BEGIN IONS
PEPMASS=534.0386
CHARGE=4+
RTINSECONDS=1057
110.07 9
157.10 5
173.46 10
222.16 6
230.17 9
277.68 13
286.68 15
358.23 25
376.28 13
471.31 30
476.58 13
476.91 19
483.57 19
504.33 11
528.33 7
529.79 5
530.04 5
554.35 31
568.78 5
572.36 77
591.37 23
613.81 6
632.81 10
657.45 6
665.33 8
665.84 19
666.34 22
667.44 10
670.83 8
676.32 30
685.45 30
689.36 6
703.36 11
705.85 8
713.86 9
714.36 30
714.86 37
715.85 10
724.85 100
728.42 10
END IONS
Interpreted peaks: {"110.07": "imm H", "230.17": "intact tag", "358.23": "b_1", "376.28": "y_1", "471.31": "b_2", "483.57": "y_10+++", "504.33": "y_2", "529.79": "p-NH3++++", "530.04": "p-NH3++++ isotope", "554.35": "b_3-H2O", "568.78": "y_7++", "572.36": "b_3", "591.37": "y_3", "632.81": "y_8++", "657.45": "a_4", "667.44": "b_4-H2O", "676.32": "y_9++", "685.45": "b_4", "715.85": "y_10-H2O++", "724.85": "y_10++", "728.42": "y_4"}
Interpretation: (+229.16)-QITIPSQEQEHSQK(+229.16) + a sodium ion in place of a proton (+21.982 Da) (site open)
Reliability: 90%
Neutral mass: 2132.125 Da

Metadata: The sample derives from Homo sapiens. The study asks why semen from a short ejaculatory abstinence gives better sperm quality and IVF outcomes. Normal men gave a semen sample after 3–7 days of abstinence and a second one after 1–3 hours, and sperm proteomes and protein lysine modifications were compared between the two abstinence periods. Sample conditions: material: sperm from semen; clinical group: normal. The proteins underwent trypsin digestion. Instrument = Orbitrap Fusion; fragmentation = HCD.